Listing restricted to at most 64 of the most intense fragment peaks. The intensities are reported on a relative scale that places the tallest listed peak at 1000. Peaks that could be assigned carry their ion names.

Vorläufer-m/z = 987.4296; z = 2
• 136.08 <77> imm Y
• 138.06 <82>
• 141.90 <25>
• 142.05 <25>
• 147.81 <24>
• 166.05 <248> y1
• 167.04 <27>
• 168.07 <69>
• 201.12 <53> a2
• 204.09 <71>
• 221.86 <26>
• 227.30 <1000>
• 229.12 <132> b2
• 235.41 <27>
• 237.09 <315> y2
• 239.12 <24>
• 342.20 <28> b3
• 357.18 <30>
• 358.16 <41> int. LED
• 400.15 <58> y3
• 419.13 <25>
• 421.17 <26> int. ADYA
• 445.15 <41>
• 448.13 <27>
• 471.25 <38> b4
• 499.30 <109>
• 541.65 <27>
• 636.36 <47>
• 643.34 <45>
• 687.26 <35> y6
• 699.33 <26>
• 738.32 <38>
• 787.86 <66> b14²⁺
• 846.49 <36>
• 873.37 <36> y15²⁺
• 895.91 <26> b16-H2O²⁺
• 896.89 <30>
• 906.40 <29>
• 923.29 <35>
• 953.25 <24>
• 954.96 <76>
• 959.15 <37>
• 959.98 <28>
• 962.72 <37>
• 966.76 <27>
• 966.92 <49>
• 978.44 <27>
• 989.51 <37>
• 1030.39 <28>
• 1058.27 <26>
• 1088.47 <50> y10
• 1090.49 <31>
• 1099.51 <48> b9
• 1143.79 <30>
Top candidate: VELEDWNGRTSTADYAM[+15.9949]
Probability: 99%
Formula: C83H124N22O32S
Mass error: -1.3 ppm
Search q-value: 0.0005
Protein match: Fibrinogen gamma chain (FGG, P02679)
Position in protein: 274-290
Organism: Homo sapiens
Neutral mass: 1972.845 Da
Peptide ends: one end was not made by the enzyme
Order taken from the database: V1-E2, D5-N7, G8-R9, T10-S11, T12-D14

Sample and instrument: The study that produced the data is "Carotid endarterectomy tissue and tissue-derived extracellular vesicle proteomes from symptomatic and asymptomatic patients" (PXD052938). Species sampled: Homo sapiens. Digested with trypsin. Setup: Orbitrap Exploris 480, HCD.